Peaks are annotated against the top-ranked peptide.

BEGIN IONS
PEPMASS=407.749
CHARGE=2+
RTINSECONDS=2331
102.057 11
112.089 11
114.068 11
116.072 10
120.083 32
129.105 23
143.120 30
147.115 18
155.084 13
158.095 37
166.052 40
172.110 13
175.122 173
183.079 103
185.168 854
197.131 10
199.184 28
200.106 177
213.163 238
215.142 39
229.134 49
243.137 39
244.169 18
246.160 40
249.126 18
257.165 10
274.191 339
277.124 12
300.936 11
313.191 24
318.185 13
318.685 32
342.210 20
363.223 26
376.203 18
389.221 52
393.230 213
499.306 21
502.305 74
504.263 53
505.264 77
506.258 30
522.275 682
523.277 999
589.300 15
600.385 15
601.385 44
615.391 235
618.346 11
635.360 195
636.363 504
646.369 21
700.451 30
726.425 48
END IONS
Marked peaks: y2+ (274.191) | y5+ (615.391) | b2+ (200.106) | y1+ (175.122) | b2-NH3+ (183.079) | y4+ (502.305) | y3+ (389.221) | y6-NH3+ (726.425) | y1-NH3+ (158.095) | y6-H2O++ (363.223) | b3+ (313.191) | LID internal (342.210) | a2+ (172.110) | immonium R-NH3 (112.089) | y2-NH3+ (257.165)
Peptide: AQLIDVR
Match confidence: confident, 99%
Mods: none | Chemical formula: C35H63N11O11 | Intensity explained: 23% | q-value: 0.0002 | Residues whose order the peaks leave open: A1-Q2

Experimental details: Protein digestion was performed with trypsin. Run on Q Exactive HF-X, fragmented with HCD.